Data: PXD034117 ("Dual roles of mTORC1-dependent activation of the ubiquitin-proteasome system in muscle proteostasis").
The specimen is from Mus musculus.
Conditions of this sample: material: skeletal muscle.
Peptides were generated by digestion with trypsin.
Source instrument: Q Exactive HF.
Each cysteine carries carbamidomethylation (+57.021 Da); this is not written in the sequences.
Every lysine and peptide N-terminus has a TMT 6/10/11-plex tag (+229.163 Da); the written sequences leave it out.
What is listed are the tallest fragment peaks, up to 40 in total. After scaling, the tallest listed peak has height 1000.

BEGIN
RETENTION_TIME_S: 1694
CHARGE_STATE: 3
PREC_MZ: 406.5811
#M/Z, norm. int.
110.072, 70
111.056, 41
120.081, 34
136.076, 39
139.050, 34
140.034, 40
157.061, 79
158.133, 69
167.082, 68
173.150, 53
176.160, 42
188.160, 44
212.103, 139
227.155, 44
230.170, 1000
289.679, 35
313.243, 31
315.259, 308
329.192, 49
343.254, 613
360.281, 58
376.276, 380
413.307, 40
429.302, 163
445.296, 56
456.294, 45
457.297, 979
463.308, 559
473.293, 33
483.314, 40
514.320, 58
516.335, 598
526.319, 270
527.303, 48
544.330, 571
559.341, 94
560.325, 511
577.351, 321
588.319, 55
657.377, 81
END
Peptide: INSPNSK 0.99
Modified residues: only the fixed ones
Molecular formula: C47[13C]8H94N12[15N]2O16
Calculated monoisotopic mass: 1216.7181 Da
Explained intensity: 87%
Bond coverage: 6 of 6
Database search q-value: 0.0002
Protein match: Trifunctional enzyme subunit alpha, mitochondrial (Hadha, Q8BMS1)
Location: 54-60
Species: Mus musculus
Order not fixed by the main ion series: none
Annotated peaks: 230.170 tag ion, 457.297 b2, 343.254 b1, 516.335 a3, 544.330 b3, 463.308 y2, 560.325 y3-NH3, 376.276 y1, 577.351 y3, 315.259 a1, 526.319 b3-H2O, 429.302 a2, 212.103 internal PN, 559.341 y3-H2O, 657.377 y4-NH3, 445.296 y2-H2O, 329.192 y4-NH3^2, 527.303 b3-NH3